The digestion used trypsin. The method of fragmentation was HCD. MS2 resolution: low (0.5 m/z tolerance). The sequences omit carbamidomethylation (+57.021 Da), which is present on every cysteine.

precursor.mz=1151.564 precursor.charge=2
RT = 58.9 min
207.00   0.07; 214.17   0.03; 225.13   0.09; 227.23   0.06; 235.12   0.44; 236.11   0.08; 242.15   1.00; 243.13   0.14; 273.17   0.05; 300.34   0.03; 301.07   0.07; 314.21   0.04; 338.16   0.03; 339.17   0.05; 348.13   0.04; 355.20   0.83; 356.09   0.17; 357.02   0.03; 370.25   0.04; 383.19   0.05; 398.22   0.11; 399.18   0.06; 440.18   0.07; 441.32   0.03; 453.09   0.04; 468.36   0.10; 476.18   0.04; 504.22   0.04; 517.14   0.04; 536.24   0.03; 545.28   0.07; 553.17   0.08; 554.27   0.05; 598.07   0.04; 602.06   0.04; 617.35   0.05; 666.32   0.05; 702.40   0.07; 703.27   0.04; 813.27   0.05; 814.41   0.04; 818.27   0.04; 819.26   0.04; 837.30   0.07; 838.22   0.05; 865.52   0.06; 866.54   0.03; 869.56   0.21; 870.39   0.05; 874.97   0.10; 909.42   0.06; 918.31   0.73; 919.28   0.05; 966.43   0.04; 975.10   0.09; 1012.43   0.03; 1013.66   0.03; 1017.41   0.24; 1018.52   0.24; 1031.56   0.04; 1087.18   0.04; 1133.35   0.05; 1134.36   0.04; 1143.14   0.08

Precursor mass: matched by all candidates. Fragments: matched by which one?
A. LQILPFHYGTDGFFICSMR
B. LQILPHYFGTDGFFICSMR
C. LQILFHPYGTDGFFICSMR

Final answer: B, LQILPHYFGTDGFFICSMR. b and y ion matches: 13 for A, 15 for B and 12 for C.

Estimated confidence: 0.99
Peaks accounted for:
a2	214.17
b2-NH3	225.13
b2	242.15
b3-NH3	338.16
b3	355.20
b3 M+1	356.09
b4	468.36
y4-NH3	536.24
y4	553.17
y5	666.32
b6	702.40
b6 M+1	703.27
y6	813.27
b7	865.52
b7 M+1	866.54
y14^2	869.56
y15^2	918.31
y8	1017.41